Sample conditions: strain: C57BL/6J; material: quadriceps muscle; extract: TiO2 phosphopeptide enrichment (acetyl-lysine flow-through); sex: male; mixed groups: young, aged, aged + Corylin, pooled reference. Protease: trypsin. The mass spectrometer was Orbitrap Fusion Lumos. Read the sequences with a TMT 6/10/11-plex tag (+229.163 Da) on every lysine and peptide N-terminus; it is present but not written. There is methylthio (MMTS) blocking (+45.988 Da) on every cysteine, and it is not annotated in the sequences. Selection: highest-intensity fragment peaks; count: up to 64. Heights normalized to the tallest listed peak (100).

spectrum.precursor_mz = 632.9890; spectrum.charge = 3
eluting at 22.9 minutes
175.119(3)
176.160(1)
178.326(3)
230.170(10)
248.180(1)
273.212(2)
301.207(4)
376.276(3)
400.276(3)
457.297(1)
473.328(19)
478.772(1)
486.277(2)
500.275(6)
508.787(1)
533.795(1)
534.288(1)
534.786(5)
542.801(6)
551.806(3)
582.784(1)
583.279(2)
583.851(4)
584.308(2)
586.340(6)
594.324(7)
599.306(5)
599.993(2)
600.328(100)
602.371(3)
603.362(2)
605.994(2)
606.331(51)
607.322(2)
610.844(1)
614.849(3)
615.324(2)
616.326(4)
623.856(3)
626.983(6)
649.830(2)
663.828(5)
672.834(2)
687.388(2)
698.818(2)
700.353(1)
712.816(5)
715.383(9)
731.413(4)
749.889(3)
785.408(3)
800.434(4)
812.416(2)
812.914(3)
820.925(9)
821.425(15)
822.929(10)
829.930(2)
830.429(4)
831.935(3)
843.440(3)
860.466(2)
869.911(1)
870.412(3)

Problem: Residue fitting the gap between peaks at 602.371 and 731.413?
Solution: The step is 129.042; glutamate (E) has residue mass 129.043 and matches it.

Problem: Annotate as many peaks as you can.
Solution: 376.276 = y1, 473.328 = y2, 602.371 = y3, 731.413 = y4, 301.207 = b1, 400.276 = b2, 457.297 = b3, 586.340 = b4, 715.383 = b5, 843.440 = b6, 500.275 = b7^2, 712.816 = b10^2, 800.434 = y5-H3PO4, 478.772 = y6-H3PO4^2, 542.801 = y7-H3PO4^2, 582.784 = y7-H2O^2, 583.279 = y7-NH3^2, 607.322 = y8-H3PO4^2, 700.353 = y10-H3PO4^2, 749.889 = y11-H3PO4^2, 534.786 = b8-H3PO4^2, 599.306 = b9-H3PO4^2, 663.828 = b10-H3PO4^2, 273.212 = a1, 687.388 = a5, 600.328 = parent-H3PO4^3, 626.983 = parent-H2O^3, 230.170 = whole tag

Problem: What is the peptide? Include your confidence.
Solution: AVGEEQRS(+79.97)EEPK
Certainty: almost certain

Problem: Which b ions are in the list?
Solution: b1, b2, b3, b4, b5, b6, b7 and b10.

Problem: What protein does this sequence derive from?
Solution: A-kinase anchor protein 12 (Akap12, Q9WTQ5), residues 645 to 656.